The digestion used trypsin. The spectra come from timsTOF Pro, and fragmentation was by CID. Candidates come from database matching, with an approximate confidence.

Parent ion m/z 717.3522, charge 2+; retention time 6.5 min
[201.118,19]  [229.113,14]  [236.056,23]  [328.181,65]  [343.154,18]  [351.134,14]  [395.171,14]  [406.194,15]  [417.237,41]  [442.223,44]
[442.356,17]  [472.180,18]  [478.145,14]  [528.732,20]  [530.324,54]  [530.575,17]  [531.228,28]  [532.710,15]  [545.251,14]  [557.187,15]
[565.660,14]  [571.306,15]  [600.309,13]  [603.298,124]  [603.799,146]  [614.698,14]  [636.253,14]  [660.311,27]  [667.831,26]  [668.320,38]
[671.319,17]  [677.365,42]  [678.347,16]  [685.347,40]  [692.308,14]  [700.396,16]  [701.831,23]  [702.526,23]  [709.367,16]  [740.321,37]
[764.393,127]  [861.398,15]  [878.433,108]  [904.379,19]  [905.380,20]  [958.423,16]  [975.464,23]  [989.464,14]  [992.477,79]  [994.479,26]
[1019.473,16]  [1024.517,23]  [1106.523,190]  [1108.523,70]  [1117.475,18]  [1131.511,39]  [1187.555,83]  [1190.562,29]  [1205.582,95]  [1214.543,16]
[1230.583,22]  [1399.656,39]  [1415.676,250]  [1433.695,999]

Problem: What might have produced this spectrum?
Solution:
#1 VEVNNNSM(ox)LNVGK 0.99

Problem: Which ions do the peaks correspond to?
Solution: 417.237 = y4 | 530.324 = y5 | 677.365 = y6 | 764.393 = y7 | 878.433 = y8 | 992.477 = y9 | 1106.523 = y10 | 1205.582 = y11 | 603.298 = y11++ | 667.831 = y12++ | 328.181 = b3 | 442.223 = b4 | 904.379 = b8 | 1131.511 = b10 | 1230.583 = b11 | 700.396 = y7-CH4SO | 861.398 = y8-NH3 | 975.464 = y9-NH3 | 545.251 = y10-NH3++ | 740.321 = b7-NH3 | 1433.695 = precursor | 603.799 = y11++ 13C | 905.380 = b8 13C

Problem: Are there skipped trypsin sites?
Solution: No.